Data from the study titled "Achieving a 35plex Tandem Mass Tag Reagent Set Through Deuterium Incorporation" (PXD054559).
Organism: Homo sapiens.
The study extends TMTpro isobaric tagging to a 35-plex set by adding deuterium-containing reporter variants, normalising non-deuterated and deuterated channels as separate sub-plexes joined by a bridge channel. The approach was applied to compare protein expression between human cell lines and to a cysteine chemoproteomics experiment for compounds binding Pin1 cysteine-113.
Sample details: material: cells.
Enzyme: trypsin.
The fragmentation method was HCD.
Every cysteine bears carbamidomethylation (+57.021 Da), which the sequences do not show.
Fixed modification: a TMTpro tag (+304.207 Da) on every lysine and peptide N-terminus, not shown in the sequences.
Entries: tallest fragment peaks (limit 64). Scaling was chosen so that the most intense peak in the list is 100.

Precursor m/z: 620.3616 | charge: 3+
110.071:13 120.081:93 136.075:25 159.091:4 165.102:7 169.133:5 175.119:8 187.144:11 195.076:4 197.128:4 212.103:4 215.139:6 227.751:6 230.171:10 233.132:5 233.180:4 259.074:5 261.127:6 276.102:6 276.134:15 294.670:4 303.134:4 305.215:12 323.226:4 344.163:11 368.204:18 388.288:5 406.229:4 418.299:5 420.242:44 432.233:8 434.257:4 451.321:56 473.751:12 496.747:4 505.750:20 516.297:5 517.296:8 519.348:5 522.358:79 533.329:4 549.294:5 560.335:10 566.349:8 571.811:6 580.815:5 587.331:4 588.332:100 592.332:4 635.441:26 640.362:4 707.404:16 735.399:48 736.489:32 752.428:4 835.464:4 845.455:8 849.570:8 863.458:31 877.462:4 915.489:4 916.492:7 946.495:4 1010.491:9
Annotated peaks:
451.321  y1+
522.358  y2+
635.441  y3+
736.489  y4+
849.570  y5+
420.242  b1+
517.296  b2+
588.332  b3+
735.399  b4+
863.458  b5+
1010.491  b6+
845.455  b5-H2O+
946.495  b6-CH4SO+
560.335  a3+
707.404  a4+
835.464  a5+
187.144  internal-IT-CO
197.128  internal-IT-H2O
215.139  internal-IT
233.132  internal-M(ox)I-CO
261.127  internal-M(ox)I
276.102  internal-QM(ox)
276.134  internal-FQ
120.081  F immonium
305.215  tag ion
Putative peptide: DPAFQM(ox)ITIAK, 90%
Calculated mass: 1858.0520 Da
Precursor mass error: +5.9 ppm
Intensity explained: 70%
Backbone bonds with an ion: 10 of 10
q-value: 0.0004
Protein match: Syntaxin-binding protein 4 (STXBP4, Q6ZWJ1)
Taxon: Homo sapiens
Neutral mass: 1858.063 Da